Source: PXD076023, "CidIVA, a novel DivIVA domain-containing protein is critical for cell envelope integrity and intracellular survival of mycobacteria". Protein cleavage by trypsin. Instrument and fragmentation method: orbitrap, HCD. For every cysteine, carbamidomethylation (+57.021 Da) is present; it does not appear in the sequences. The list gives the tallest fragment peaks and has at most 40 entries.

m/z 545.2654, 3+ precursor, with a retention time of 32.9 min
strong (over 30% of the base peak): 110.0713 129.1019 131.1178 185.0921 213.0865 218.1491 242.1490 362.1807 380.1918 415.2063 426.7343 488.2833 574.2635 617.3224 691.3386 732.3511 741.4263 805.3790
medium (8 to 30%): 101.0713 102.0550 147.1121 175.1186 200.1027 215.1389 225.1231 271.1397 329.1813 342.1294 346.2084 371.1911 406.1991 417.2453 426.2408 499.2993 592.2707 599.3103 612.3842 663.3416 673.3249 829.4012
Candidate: ELHPDVNPDEAAQAK
Probability: 99%
Modifications: none; Elemental formula: C69H108N20O26; Monoisotopic mass: 1632.7744 Da; Matched intensity: 77%; Bonds covered: 11 of 14; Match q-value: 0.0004; Residues the ladder does not order: E1-H3, P4-D5
Identified fragments: [(147.1121, "y1"), (218.1491, "y2"), (346.2084, "y3"), (417.2453, "y4"), (488.2833, "y5"), (617.3224, "y6"), (732.3511, "y7"), (829.4012, "y8"), (415.2063, "y8^2"), (380.1918, "b3"), (592.2707, "b5"), (691.3386, "b6"), (805.3790, "b7"), (129.1019, "y1-18"), (329.1813, "y3-17"), (599.3103, "y6-18"), (406.1991, "y8-18^2"), (225.1231, "b2-18"), (362.1807, "b3-18"), (574.2635, "b5-18"), (673.3249, "b6-18"), (102.0550, "a1"), (215.1389, "a2"), (663.3416, "a6"), (185.0921, "int(PD-28)"), (200.1027, "int(AQ)"), (213.0865, "int(PD)"), (271.1397, "int(AAQ)"), (342.1294, "int(PDE)"), (101.0713, "immonium Q"), (110.0713, "immonium H")]